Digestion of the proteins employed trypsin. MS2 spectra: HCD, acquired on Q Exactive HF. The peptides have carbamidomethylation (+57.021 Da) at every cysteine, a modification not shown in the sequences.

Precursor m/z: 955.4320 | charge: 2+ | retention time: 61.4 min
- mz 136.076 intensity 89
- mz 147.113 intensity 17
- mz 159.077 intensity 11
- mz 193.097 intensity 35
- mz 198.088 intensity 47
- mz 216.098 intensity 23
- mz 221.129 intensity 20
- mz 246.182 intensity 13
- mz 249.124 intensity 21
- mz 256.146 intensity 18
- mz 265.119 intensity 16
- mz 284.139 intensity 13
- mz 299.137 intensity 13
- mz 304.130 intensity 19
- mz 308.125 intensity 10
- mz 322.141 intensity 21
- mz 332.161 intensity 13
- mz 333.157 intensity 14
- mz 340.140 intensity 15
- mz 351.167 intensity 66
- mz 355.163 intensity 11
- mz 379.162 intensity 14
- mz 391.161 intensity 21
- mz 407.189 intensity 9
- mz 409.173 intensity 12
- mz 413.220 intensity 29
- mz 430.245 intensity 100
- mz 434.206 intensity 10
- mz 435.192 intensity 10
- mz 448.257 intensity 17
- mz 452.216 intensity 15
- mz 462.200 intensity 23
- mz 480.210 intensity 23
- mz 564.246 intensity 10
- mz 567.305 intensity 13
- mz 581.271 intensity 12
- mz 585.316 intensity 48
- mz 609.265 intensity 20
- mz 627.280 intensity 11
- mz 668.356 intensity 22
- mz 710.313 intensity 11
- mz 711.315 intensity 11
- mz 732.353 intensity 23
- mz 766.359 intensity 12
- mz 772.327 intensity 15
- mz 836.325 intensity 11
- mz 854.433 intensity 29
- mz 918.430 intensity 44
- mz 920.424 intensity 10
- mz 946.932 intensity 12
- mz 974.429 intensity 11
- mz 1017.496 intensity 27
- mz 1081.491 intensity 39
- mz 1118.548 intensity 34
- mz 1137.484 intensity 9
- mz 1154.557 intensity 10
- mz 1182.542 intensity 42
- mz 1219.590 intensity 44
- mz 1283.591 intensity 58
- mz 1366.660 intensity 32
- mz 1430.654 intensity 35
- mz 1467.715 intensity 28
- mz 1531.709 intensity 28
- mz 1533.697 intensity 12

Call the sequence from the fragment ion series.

Given a precursor m/z of 955.4320 and a charge of 2+, the neutral mass equals 1908.849 Da.

With water plus a proton (19.018) as the starting point, the y ladder from the C-terminus reads:
y1 147.113: +128.095 = K
y2 246.182: +99.069 = V
y? 448.257: +202.075 = possibly A + M, or D + S (order not shown)
y? 585.316: +137.059 = H
y? 732.353: +147.037 = M(+15.99)
y? 918.430: +186.077 = W
y? 1081.491: +163.061 = Y
y? 1182.542: +101.051 = T
y? 1283.591: +101.049 = T
y? 1430.654: +147.063 = F
y? 1531.709: +101.055 = T
Gap from the last y ion to MH+: 378.15 = an unresolved gap

Beginning at a proton (1.007), read the b ions from the N-terminus:
b2 159.077: +158.070 = possibly A + S, or G + T (order not shown)
b3 216.098: +57.021 = G
b4 379.162: +163.064 = Y
b5 480.210: +101.048 = T
b6 627.280: +147.070 = F

Sequence with mass gaps: [158.070 Da]GYTFTTYWM[Oxidation]H[202.075 Da]VK.

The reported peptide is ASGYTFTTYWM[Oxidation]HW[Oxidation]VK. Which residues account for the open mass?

Gap 158.070 -> AS (158.069)
Gap 202.075 -> W[Oxidation] (202.074)
Calculated mass 1908.851 Da; observed 1908.849 Da.

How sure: 90%
Assignments: imm(Y) = 136.076 | y(1) = 147.113 | b(2) = 159.077 | b(3)-H2O = 198.088 | b(3) = 216.098 | int(TF-CO) = 221.129 | y(2) = 246.182 | int(TF) = 249.124 | int(YT) = 265.119 | int(GYT-H2O) = 304.130 | int(SGY) = 308.125 | int(GYT) = 322.141 | int(HW[Oxidation]) = 340.140 | a(4) = 351.167 | b(4) = 379.162 | int(SGYT) = 409.173 | y(3)-H2O = 430.245 | y(3) = 448.257 | a(5) = 452.216 | b(5)-H2O = 462.200 | b(5) = 480.210 | y(4)-H2O = 567.305 | y(4) = 585.316 | b(6)-H2O = 609.265 | b(6) = 627.280 | y(5)-CH4SO = 668.356 | b(7)-H2O = 710.313 | y(5) = 732.353 | y(11)++ = 766.359 | y(6)-CH4SO = 854.433 | y(6) = 918.430 | b(9)-H2O = 974.429 | y(7)-CH4SO = 1017.496 | y(7) = 1081.491 | y(8)-CH4SO = 1118.548 | y(8) = 1182.542 | y(9)-CH4SO = 1219.590 | y(9) = 1283.591 | y(10)-CH4SO = 1366.660 | y(10) = 1430.654 | y(11)-CH4SO = 1467.715 | y(11) = 1531.709